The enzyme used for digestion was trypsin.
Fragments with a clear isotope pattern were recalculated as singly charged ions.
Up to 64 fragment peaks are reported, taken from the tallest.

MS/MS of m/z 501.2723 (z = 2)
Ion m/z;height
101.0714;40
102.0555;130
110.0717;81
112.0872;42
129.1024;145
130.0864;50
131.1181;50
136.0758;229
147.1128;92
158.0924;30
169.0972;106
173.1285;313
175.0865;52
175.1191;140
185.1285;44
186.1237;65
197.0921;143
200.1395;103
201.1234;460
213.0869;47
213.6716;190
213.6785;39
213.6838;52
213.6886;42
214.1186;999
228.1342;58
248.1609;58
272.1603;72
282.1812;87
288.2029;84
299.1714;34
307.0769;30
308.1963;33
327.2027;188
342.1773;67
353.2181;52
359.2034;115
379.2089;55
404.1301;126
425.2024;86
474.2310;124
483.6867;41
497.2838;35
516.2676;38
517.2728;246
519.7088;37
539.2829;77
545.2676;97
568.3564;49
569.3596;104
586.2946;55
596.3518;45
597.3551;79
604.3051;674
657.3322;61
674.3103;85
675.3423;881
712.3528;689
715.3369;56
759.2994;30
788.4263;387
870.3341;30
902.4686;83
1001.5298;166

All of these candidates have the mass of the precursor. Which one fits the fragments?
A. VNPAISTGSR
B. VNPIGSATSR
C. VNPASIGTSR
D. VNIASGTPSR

Selected: D, VNIASGTPSR. Count of matched b and y ions: 4 for A, 4 for B, 4 for C and 9 for D.

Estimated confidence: confident, 99%
Fragment assignments: 112.0872 [R-NH3 immonium], 158.0924 [y1-NH3], 175.1191 [y1], 185.1285 [internal-IA], 186.1237 [a2], 197.0921 [b2-NH3], 200.1395 [internal-NI-CO], 214.1186 [b2], 228.1342 [internal-NI], 272.1603 [internal-IAS], 299.1714 [internal-NIA], 327.2027 [b3], 342.1773 [y3-NH3], 359.2034 [y3], 517.2728 [y5], 586.2946 [y6-H2O], 604.3051 [y6], 657.3322 [y7-H2O], 675.3423 [y7], 788.4263 [y8], 902.4686 [y9]